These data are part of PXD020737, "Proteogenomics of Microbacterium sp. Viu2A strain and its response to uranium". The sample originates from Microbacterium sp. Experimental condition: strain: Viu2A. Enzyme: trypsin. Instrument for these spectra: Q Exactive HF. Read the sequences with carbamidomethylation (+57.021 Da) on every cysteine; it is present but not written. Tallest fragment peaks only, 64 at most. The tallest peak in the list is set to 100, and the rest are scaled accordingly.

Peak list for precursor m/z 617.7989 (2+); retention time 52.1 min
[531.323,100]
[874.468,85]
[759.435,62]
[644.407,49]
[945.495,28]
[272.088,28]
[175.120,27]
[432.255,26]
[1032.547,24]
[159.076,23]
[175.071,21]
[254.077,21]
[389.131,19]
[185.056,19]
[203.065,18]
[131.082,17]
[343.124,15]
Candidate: DSSADDIVTGVR [0.99]
Precursor mass error: -0.4 ppm; Matched intensity: 96%; Bonds covered: 8 of 11; Neutral mass: 1233.583 Da; Order taken from the database: D1-S2, T9-V11
Assignments: internal SA-CO = 131.082; internal SA = 159.076; a2 = 175.071; y1 = 175.120; b2-H2O = 185.056; b2 = 203.065; b3-H2O = 272.088; b4-H2O = 343.124; internal SADD = 389.131; y4 = 432.255; y5 = 531.323; y6 = 644.407; y7 = 759.435; y8 = 874.468; y9 = 945.495; y10 = 1032.547